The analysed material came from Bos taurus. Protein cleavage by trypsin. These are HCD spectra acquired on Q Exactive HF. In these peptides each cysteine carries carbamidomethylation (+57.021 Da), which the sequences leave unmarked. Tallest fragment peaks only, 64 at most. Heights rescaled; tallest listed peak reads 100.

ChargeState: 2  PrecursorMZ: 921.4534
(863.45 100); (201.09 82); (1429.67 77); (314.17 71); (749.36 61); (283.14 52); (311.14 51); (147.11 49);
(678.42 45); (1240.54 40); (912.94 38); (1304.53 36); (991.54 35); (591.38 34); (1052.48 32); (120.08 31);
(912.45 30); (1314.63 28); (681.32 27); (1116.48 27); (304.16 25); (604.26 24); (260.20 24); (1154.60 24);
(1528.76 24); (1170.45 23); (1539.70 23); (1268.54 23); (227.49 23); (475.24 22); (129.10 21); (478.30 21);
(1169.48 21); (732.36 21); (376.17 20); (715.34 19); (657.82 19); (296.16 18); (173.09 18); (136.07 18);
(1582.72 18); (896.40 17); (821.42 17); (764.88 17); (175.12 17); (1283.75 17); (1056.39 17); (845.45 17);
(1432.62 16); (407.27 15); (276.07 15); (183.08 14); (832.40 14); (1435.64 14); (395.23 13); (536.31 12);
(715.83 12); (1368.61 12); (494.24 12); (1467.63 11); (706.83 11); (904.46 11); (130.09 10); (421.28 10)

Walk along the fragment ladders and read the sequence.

Precursor m/z 921.4534, charge 2+, neutral mass 1840.892 Da.

The y series is read from the C-terminus and starts from water plus a proton (19.018):
y1 147.11: +128.09 = K
y2 260.20: +113.09 = L/I
y3 407.27: +147.07 = F
y4 536.31: +129.04 = E
y ion 863.45: +327.14 = a stretch of undetermined residues
y ion 991.54: +128.09 = K
y ion 1154.60: +163.06 = Y
y ion 1314.63: +160.03 = C(+57.02)
y ion 1429.67: +115.04 = D
y ion 1528.76: +99.09 = V
Remainder from the last y ion to MH+: 313.14 = a stretch of undetermined residues

b series, N-terminal end first, starting from the mass of a proton (1.007):
b2 201.09: +200.08 = tentatively A + E, order unknown
b3 314.17: +113.08 = L/I
b ion 1435.64: +1121.47 = a stretch of undetermined residues
b ion 1582.72: +147.08 = F
Gap from the last b ion to MH+ - H2O: 241.17 = tentatively K + L/I, order unknown

Partial sequence: <200.08>LVDCYK<327.14>EFLK. L = Leu or Ile.

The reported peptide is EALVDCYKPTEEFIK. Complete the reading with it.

200.08 = EA (calculated 200.080)
327.14 = PTE (calculated 327.143)
Peptide mass: 1840.892 Da (calculated).

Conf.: secure, 99%
Peaks accounted for:
- 120.08: imm(F)
- 129.10: y1-H2O
- 130.09: y1-NH3
- 136.07: imm(Y)
- 147.11: y1
- 173.09: a2
- 183.08: b2-H2O
- 201.09: b2
- 260.20: y2
- 276.07: int DC
- 296.16: b3-H2O
- 314.17: b3
- 395.23: b4-H2O
- 407.27: y3
- 536.31: y4
- 657.82: y10 2+
- 706.83: y11-NH3 2+
- 715.34: y11 2+
- 749.36: y6-NH3
- 764.88: y12 2+
- 821.42: y13 2+
- 845.45: y7-H2O
- 863.45: y7
- 912.45: prec-H2O 2+
- 912.94: prec-NH3 2+
- 991.54: y8
- 1154.60: y9
- 1314.63: y10
- 1429.67: y11
- 1435.64: b12
- 1528.76: y12
- 1582.72: b13